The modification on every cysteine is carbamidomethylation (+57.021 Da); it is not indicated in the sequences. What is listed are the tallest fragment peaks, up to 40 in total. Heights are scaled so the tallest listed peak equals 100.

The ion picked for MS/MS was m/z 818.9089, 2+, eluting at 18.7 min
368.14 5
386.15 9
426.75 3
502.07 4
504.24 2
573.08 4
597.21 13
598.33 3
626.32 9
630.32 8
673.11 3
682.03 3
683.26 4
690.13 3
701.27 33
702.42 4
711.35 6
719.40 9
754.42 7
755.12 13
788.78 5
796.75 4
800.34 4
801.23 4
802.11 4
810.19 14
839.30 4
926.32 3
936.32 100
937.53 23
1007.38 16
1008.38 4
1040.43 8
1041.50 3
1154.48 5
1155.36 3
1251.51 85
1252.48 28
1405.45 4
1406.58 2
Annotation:
936.32  y9
1251.51  y12
701.27  b7
1252.48  y12 iso1
1007.38  y10
755.12  y15++
597.21  y5
719.40  y14++
626.32  y12++
386.15  b4
1040.43  b11
630.32  b6
711.35  y6
1154.48  y11
368.14  b4-H2O
702.42  b7 iso1
1008.38  y10 iso1
839.30  y8
683.26  b7-H2O
1405.45  b14
926.32  b10
598.33  y5 iso1
1041.50  b11 iso1
1155.36  y11 iso1
504.24  y10++
1406.58  b14 iso1
Putative peptide: KAGEPFAPGANPMHGR
Confidence: 99%
Matched intensity: 82%
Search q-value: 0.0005
Source protein: Formate acetyltransferase (C8U37_10827, A0A2T5IKY9)
Residues: 612-627
Protein's organism: Trichococcus patagoniensis
Measured neutral mass: 1635.803 Da

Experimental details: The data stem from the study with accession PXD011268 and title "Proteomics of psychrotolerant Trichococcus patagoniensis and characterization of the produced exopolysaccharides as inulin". The sample was sourced from Trichococcus patagoniensis. The sample: strain: DSM 18806T; material: cells; treatment: growth at 30 °C; extract: French press lysate, in-gel tryptic digest; fraction: gel slice a. The digest was prepared with trypsin. Acquired on LTQ Orbitrap with CID. Fragment m/z values are accurate only to about 0.5.